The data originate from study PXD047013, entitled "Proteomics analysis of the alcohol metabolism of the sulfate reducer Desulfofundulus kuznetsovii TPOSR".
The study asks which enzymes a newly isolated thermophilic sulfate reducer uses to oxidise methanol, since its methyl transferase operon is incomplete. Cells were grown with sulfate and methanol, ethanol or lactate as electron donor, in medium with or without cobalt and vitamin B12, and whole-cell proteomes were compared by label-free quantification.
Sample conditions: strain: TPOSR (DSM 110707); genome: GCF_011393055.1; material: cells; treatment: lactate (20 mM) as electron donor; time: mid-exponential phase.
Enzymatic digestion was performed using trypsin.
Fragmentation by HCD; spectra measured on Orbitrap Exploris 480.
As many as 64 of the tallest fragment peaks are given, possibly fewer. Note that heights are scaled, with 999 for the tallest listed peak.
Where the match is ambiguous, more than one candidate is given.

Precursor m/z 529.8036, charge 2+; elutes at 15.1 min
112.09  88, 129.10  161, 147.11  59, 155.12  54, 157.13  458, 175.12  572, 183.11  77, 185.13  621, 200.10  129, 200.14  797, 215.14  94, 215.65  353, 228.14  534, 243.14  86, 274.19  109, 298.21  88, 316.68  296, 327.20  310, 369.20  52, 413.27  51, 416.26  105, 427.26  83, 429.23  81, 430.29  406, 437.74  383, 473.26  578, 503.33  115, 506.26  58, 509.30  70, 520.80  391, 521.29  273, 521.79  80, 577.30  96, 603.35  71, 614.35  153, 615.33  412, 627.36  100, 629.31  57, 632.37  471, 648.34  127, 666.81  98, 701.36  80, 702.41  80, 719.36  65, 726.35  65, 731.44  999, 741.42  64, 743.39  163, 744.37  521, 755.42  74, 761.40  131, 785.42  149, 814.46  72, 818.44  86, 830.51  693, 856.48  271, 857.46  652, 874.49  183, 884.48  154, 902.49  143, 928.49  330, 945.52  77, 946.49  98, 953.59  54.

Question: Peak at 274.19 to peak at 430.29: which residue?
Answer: For a gap of 156.10, the match is arginine (R), with residue mass 156.10.

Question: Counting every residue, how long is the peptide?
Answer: The peptide has 9 residues.

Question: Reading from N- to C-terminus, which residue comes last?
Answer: Arginine, symbol R.

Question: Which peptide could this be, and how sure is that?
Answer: LALESDRVR
ID confidence: 99%
Next best: nothing close

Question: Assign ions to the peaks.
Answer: 112.09: imm. R-NH3, 157.13: a2, 175.12: y1, 185.13: b2, 215.14: internal-LE-CO, 243.14: internal-LE, 274.19: y2, 298.21: b3, 316.68: y5 2+, 413.27: y3-NH3, 427.26: b4, 429.23: y7-NH3 2+, 430.29: y3, 437.74: y7 2+, 473.26: y8 2+, 520.80: p-H2O 2+, 521.29: p-NH3 2+, 615.33: y5-NH3, 743.39: y6-H2O, 744.37: y6-NH3, 761.40: y6, 785.42: b7, 857.46: y7-NH3, 884.48: b8, 928.49: y8-NH3, 945.52: y8

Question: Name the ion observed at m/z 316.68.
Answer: m/z 316.68 corresponds to y5 2+, i.e. the last 5 residues (SDRVR), charge 2+.

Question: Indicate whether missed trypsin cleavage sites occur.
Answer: The count is 1, after R7.

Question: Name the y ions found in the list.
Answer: y1, y2, y3, y5, y6, y7 and y8.